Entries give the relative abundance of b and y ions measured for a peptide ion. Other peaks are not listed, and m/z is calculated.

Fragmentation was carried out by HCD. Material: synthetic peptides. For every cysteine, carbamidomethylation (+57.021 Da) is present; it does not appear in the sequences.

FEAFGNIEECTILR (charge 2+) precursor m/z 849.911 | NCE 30
175.119 81 y1
277.118 53 b2
288.203 44 y2
348.155 100 b3
401.287 25 y3
502.335 18 y4
662.365 60 y5
791.408 93 y6
920.451 75 y7

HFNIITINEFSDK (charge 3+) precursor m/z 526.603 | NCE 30
147.113 11 y1
262.140 7 y2
285.135 14 b2
349.172 17 y3
363.700 13 b6^2
399.178 27 b3
496.240 21 y4
512.262 100 b4
625.346 15 b5
726.393 14 b6
739.326 58 y6
852.410 18 y7
953.457 60 y8

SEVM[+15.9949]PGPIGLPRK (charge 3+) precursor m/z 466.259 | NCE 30
147.113 1 y1
200.637 2 y3^2
217.082 44 b2
285.690 2 y5^2
303.214 1 y2
316.150 16 b3
342.232 1 y6^2
390.758 25 y7^2
400.267 24 y3
419.269 17 y8^2
463.186 15 b4
467.795 100 y9^2
513.351 5 y4
541.313 21 y10^2
570.372 50 y5
590.847 4 y11^2
617.260 6 b6
655.368 1 y12^2
683.456 10 y6
714.313 1 b7
780.509 20 y7
837.531 14 y8
884.418 1 b9
934.583 36 y9

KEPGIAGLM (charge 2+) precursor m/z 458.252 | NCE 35
150.058 100 y1
258.145 13 b2
263.142 13 y2
298.674 8 b6^2
320.164 2 y3
327.184 3 b7^2
355.198 1 b3
383.727 1 b8^2
391.201 2 y4
412.219 3 b4
504.285 1 y5
525.303 18 b5
561.307 1 y6
596.340 5 b6
653.362 47 b7
658.359 6 y7
766.446 13 b8

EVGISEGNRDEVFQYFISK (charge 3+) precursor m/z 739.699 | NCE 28
147.113 8 y1
229.118 12 b2
234.145 14 y2
286.140 12 b3
347.229 9 y3
494.297 6 y4
657.361 9 y5
785.419 9 y6
801.899 22 y13^2
866.420 21 y14^2
909.936 100 y15^2
932.488 17 y7
966.479 7 y16^2
994.989 59 y17^2

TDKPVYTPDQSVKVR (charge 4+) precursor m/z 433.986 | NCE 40
173.092 3 b3^2
175.119 100 y1
201.645 1 y3^2
217.082 9 b2
251.179 2 y4^2
274.187 25 y2
294.695 3 y5^2
310.179 13 y8^3
345.177 9 b3
358.724 12 y6^2
402.282 43 y3
416.238 21 y7^2
442.230 5 b4
464.764 58 y8^2
501.351 25 y4
506.288 6 y13^3
509.248 4 b9^2
515.288 11 y9^2
520.275 6 b14^3
541.298 16 b5
588.383 61 y5
704.361 9 b6
716.441 38 y6
831.468 47 y7
928.521 14 y8

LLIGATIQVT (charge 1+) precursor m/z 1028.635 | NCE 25
227.175 7 b2
340.259 7 b3
347.193 14 y3
397.281 3 b4
460.277 5 y4
468.318 21 b5
561.324 9 y5
569.366 86 b6
682.450 50 b7
689.383 11 y7
802.467 16 y8
810.508 82 b8
909.577 100 b9

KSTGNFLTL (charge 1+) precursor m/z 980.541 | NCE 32
317.182 13 b3
374.203 9 b4
488.246 40 b5
635.315 75 b6
748.399 100 b7
849.446 55 b8

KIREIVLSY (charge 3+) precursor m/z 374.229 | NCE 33
182.081 100 y1
264.169 7 b4^2
269.113 18 y2
320.711 21 b5^2
370.245 23 b6^2
426.787 5 b7^2
470.303 4 b8^2
527.330 14 b4
640.414 34 b5
739.482 47 b6
852.567 7 b7